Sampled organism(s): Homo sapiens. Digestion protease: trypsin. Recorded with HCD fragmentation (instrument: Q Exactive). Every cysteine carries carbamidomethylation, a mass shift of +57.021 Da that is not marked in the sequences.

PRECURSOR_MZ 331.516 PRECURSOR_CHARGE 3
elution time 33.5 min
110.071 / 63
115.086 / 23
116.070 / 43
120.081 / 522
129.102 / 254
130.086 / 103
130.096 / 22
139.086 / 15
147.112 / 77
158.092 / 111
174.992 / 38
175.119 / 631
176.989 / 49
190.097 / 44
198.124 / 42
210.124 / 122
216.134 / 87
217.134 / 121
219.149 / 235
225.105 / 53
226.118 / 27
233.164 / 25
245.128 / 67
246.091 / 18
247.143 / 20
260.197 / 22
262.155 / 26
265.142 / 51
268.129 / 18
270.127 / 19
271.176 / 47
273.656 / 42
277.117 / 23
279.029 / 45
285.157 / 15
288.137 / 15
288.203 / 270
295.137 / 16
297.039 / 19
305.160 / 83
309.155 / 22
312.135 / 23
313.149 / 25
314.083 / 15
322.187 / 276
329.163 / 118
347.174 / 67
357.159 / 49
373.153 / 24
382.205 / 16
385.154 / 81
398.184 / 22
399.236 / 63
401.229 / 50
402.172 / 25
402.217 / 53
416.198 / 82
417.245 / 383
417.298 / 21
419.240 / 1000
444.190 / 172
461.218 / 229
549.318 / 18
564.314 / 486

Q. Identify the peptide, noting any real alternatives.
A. SKMNIPFR (98%)

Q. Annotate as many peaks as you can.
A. 120.081 (immonium F), 158.092 (y1-NH3), 175.119 (y1), 198.124 (b2-H2O), 210.124 (y3++), 216.134 (b2), 217.134 (int PF-CO), 245.128 (int PF), 246.091 (int MN), 305.160 (y2-NH3), 322.187 (y2), 329.163 (b3-H2O), 347.174 (b3), 401.229 (y3-H2O), 402.217 (y3-NH3), 419.240 (y3), 444.190 (b4-NH3), 461.218 (b4)